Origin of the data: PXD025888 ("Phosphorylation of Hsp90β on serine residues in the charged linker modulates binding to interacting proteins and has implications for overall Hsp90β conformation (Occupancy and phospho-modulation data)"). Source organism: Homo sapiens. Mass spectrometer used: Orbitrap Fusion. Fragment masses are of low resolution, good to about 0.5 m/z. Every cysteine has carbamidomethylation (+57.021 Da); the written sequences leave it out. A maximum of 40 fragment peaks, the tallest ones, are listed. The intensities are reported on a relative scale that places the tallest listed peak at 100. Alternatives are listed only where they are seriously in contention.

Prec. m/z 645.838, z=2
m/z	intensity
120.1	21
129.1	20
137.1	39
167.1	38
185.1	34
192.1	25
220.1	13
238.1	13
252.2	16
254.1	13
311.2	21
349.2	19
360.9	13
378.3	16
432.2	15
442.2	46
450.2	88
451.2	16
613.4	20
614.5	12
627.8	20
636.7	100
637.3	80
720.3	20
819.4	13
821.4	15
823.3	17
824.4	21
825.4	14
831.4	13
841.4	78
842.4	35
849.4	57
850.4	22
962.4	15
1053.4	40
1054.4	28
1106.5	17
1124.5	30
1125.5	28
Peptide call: R(+10.01)APDQAAEIGSR(+10.01)
Confidence: confident
Modifications: a heavy SILAC label on R1 and a heavy SILAC label on R12
Monoisotopic mass: 1289.6591 Da
Bonds covered: 7 of 11
Protein's organism: Homo sapiens
Measured neutral mass: 1289.661 Da
Order not shown by the fragments: P3-D4, Q5-A7, G10-S11
Interpreted peaks: prec-18^2 at 636.7, b(4) at 450.2, y(8) at 841.4, b(8) at 849.4, y(4) at 442.2, y(10) at 1053.4, y(1)-18 at 167.1, y(8)+i at 842.4, y(1) at 185.1, y(11) at 1124.5, y(10)+i at 1054.4, b(8)+i at 850.4, y(3)-18 at 311.2, y(8)-17 at 824.4, b(7) at 720.3, b(11) at 1106.5, y(8)-18 at 823.3, b(4)+i at 451.2, a(8) at 821.4, b(4)-18 at 432.2, b(9) at 962.4, y(8)-17+i at 825.4, b(2)-18 at 220.1, b(2) at 238.1, b(7)^2 at 360.9, y(2)-18 at 254.1, b(8)-18 at 831.4